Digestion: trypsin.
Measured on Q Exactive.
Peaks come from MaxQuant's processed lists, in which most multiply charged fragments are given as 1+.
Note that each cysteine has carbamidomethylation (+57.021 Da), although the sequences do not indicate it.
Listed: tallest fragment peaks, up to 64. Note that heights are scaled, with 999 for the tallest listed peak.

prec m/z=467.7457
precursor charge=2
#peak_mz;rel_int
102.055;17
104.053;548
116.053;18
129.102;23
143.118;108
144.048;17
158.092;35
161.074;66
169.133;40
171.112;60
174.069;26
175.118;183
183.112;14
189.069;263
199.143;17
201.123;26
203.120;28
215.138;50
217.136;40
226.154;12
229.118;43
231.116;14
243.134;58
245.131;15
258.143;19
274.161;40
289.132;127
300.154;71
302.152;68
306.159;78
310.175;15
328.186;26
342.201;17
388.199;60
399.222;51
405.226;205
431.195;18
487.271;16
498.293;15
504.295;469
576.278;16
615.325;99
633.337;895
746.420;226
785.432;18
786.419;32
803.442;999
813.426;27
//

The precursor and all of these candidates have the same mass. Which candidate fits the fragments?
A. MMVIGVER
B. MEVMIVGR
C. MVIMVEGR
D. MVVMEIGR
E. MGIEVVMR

The answer is E. Matched b and y ions: 2 for A, 2 for B, 3 for C, 3 for D and 10 for E.

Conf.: near certain, 99%
Peak annotations:
803.442 → y7+
633.337 → y5+
104.053 → immonium M
504.295 → y4+
189.069 → b2+
746.420 → y6+
405.226 → y3+
175.118 → y1+
289.132 → y2-NH3+
143.118 → internal GI-CO
615.325 → y5-H2O+
306.159 → y2+
300.154 → internal GIE
302.152 → b3+
161.074 → a2+
388.199 → y3-NH3+
171.112 → internal GI
243.134 → internal IE
399.222 → internal GIEV
215.138 → internal IE-CO
229.118 → internal EV
158.092 → y1-NH3+
786.419 → y7-NH3+
203.120 → internal VM-CO
201.123 → internal EV-CO
328.186 → internal EVV
785.432 → y7-H2O+
431.195 → b4+
342.201 → internal IEV
102.055 → immonium E
199.143 → internal VV
487.271 → y4-NH3+
310.175 → internal EVV-H2O
231.116 → internal VM